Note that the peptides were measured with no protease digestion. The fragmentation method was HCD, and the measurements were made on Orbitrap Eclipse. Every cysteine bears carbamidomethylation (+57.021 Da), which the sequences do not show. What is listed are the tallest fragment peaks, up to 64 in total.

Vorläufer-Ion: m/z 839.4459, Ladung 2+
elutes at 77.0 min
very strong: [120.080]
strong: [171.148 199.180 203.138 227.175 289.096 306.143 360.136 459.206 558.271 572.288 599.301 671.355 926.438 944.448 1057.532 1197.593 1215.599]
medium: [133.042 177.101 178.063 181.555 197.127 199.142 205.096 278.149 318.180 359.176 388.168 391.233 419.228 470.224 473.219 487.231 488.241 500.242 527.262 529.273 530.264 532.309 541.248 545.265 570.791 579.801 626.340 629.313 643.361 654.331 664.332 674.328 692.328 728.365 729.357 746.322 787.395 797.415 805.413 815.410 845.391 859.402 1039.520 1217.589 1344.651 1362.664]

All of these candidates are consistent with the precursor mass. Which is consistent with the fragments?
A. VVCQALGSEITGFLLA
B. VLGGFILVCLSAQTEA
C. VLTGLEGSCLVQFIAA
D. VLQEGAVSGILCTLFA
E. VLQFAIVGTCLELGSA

A, that is, VVCQALGSEITGFLLA.

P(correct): 0.99
Assignments: 203.138: y2 | 199.142: b2 | 359.176: b3 | 487.231: b4 | 558.271: b5 | 671.355: b6 | 728.365: b7 | 815.410: b8 | 944.448: b9 | 1057.532: b10 | 1215.599: b12 | 1362.664: b13 | 541.248: b5-NH3 | 654.331: b6-NH3 | 926.438: b9-H2O | 1039.520: b10-H2O | 1197.593: b12-H2O | 1344.651: b13-H2O | 171.148: a2 | 643.361: a6 | 177.101: int GF-CO | 199.180: int LL-CO | 205.096: int GF | 227.175: int LL | 289.096: int CQ | 306.143: int TGF | 318.180: int GFL | 419.228: int ITGF | 473.219: int CQAL | 120.080: imm. F | 133.042: imm. C(cam)